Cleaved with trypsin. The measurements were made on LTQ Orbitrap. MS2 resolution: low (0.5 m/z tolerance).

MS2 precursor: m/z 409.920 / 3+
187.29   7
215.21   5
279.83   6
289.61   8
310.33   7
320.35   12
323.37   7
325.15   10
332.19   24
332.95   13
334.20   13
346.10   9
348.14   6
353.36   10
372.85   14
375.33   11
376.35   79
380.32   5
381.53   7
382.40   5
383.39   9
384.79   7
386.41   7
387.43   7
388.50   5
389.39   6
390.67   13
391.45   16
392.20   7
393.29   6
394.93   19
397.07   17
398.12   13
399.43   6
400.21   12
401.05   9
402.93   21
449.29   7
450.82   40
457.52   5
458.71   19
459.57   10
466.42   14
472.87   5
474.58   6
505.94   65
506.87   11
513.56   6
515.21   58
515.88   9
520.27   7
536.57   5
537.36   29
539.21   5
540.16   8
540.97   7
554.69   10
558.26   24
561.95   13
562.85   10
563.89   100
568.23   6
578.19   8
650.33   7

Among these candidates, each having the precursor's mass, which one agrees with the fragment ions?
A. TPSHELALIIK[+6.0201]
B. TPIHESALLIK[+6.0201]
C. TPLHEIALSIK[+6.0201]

Answer: C
b and y ion matches: 4 for A, 9 for B and 13 for C.

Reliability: 99%
Peaks accounted for:
  353.36 y3
  466.42 y4
  537.36 y5
  390.67 y7^2+
  458.71 y8^2+
  515.21 y9^2+
  563.89 y10^2+
  376.35 y10^3+
  578.19 b5